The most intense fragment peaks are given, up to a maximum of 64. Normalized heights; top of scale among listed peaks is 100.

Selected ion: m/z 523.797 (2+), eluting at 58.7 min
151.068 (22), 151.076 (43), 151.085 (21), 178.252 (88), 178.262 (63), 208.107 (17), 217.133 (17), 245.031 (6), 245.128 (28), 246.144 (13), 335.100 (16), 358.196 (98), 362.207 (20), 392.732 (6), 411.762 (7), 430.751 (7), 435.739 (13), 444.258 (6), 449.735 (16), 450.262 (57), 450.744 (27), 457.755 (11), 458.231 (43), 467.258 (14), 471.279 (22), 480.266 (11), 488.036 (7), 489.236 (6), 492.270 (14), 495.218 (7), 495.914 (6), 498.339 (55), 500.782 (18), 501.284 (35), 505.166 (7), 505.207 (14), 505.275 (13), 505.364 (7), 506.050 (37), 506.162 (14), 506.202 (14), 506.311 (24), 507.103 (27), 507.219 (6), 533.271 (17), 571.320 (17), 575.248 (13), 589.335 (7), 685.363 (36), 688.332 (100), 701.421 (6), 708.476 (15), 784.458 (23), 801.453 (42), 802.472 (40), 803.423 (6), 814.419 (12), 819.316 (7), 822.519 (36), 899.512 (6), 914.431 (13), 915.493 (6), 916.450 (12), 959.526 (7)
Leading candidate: FPTDKIVNL (very strong)
Intensity explained: 21% | Cleavages seen: 5 of 8 | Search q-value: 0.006 | Measured neutral mass: 1045.579 Da | Residues the ladder does not order: D4-V7
Fragment matches: y8²⁺ 450.262 | b7 801.453 | y7 802.472 | b6-NH3 685.363 | b2 245.128 | y7-H2O 784.458 | a2 217.133 | b8-NH3²⁺ 449.735 | y2 246.144 | y6 701.421 | y8 899.512 | y7-H2O²⁺ 392.732 | b8 915.493

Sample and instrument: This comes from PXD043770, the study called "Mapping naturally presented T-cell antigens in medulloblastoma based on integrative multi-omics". The origin of the sample is Homo sapiens. Sample conditions: material: brain tumor tissue; clinical group: medulloblastoma; extract: HLA class I immunoprecipitation (W6/32). These peptides were analyzed without prior protease digestion. Instrument and fragmentation method: Orbitrap Fusion Lumos, CID.